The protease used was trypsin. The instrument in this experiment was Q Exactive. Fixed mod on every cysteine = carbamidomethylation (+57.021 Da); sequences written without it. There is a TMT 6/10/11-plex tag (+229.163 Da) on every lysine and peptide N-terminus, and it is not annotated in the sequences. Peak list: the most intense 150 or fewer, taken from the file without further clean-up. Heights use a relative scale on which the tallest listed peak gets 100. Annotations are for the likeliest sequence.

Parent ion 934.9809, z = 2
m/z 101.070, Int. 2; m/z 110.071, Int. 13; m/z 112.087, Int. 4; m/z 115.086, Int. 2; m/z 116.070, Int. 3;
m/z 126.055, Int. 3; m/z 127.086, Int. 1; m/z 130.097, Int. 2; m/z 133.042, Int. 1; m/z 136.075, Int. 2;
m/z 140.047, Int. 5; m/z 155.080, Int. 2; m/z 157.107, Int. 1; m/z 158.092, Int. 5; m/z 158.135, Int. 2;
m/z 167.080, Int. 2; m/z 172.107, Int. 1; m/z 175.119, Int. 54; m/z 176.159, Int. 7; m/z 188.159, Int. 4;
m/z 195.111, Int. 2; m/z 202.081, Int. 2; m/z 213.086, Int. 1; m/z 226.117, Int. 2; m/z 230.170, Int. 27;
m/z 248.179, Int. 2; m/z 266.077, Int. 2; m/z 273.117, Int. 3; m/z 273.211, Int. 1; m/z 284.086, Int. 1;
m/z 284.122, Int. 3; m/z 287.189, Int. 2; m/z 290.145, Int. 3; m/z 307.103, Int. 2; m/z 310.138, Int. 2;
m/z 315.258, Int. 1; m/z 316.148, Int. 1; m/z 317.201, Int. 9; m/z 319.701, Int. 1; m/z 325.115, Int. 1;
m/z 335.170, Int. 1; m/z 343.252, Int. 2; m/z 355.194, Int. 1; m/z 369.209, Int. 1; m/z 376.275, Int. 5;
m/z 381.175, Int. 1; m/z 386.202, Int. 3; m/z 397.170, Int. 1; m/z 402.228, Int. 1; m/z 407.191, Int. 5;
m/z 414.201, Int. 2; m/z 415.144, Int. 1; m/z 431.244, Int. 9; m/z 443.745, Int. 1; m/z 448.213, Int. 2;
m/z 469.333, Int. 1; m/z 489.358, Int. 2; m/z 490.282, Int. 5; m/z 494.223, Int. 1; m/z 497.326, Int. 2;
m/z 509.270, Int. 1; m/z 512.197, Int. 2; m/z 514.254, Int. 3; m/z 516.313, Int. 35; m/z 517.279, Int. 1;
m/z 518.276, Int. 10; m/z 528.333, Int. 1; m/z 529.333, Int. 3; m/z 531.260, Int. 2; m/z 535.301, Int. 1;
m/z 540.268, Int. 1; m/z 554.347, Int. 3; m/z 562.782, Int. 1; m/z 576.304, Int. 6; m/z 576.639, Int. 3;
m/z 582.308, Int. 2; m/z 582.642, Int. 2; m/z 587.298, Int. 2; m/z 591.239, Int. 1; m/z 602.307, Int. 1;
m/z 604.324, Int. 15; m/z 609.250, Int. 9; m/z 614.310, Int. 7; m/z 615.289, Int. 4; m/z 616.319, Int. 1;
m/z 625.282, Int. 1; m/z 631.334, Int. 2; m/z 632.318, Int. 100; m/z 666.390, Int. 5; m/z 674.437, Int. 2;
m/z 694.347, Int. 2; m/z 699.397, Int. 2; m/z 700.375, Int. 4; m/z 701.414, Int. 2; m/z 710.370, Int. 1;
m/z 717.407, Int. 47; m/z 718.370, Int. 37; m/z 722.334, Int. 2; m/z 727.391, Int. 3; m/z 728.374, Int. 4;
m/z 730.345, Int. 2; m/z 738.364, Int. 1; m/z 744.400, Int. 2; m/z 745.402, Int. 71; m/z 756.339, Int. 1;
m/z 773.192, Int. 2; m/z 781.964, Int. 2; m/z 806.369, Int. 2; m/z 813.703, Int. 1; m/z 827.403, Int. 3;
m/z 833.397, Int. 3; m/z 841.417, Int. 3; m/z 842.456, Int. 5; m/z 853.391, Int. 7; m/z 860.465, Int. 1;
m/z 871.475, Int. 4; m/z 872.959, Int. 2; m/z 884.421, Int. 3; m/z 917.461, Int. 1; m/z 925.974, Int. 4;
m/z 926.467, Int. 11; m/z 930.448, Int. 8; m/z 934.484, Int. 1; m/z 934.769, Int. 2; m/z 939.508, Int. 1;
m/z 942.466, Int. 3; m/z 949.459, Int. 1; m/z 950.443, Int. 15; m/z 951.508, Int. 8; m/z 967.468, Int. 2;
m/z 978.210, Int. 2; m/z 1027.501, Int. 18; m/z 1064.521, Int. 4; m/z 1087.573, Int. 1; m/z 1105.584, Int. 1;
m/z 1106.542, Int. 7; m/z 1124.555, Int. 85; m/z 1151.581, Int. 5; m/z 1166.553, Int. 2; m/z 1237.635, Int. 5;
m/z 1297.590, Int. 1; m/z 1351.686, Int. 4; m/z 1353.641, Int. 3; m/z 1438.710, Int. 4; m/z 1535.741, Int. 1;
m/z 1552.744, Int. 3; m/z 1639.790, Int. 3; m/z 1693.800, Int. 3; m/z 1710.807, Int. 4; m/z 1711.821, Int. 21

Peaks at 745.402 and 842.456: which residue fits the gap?
It works out to 97.054, which fits proline (P) (residue mass 97.053).

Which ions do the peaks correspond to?
175.119 y1 +R | 290.145 y2 +D | 516.313 y4 +LL | 631.334 y5 +D | 718.370 y6 +S | 833.397 y7 +D | 930.448 y8 +P | 1027.501 y9 +P | 514.254 y9++ | 1124.555 y10 +P | 562.782 y10++ | 1237.635 y11 +I | 1351.686 y12 +N | 1438.710 y13 +S | 1552.744 y14 +N | 317.201 b1 +S | 431.244 b2 +N | 518.276 b3 +S | 632.318 b4 +N | 745.402 b5 +I | 842.456 b6 +P | 939.508 b7 +P | 1151.581 b9 +PD | 1353.641 b11 +SD | 157.107 y1-H2O | 158.092 y1-NH3 | 273.117 y2-NH3 | 386.202 y3-NH3 | 1106.542 y10-H2O | 1535.741 y14-NH3 | 614.310 b4-H2O | 615.289 b4-NH3 | 727.391 b5-H2O | 728.374 b5-NH3 | 490.282 a3 | 604.324 a4 | 717.407 a5 | 925.974 precursor-H2O++ | 926.467 precursor-NH3++ | 195.111 int PP | 202.081 int NS | 213.086 int PD | 310.138 int PPD | 316.148 int SDL | 397.170 int PPDS | 407.191 int PPPD | 415.144 int PDSD | 494.223 int PPPDS | 512.197 int PPDSD | 609.250 int PPPDSD | 625.282 int PPDSDL | 112.087 immonium R-NH3 | 230.170 cleaved tag

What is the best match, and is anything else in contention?
SNSNIPPPDSDLLDR (confidence 0.99)

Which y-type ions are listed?
y1, y2, y4, y5, y6, y7, y8, y9, y10, y11, y12, y13 and y14.